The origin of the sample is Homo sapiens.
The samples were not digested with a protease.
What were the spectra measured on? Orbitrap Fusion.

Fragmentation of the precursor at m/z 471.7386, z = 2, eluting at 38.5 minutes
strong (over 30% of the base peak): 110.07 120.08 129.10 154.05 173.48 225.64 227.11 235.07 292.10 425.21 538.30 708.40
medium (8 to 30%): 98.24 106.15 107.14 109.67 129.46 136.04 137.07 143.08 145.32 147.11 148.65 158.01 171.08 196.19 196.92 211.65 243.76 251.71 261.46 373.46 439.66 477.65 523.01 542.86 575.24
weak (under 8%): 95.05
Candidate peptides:
1) SM[Oxidation]GLLPTHA | 0.99
Elemental formula: C40H67N11O13S
Calculated mass: 941.4641 Da
Bond coverage: 5 of 8
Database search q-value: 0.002
Protein: ER membrane protein complex subunit 4 (EMC4, Q5J8M3)
Location: 153-161
Residues the ladder does not order: S1-M2, P6-T7, H8-A9
Peak assignments:
110.07  immonium H
171.08  b2-64
227.11  y2
235.07  b2
292.10  b3
425.21  y4
538.30  y5
708.40  y7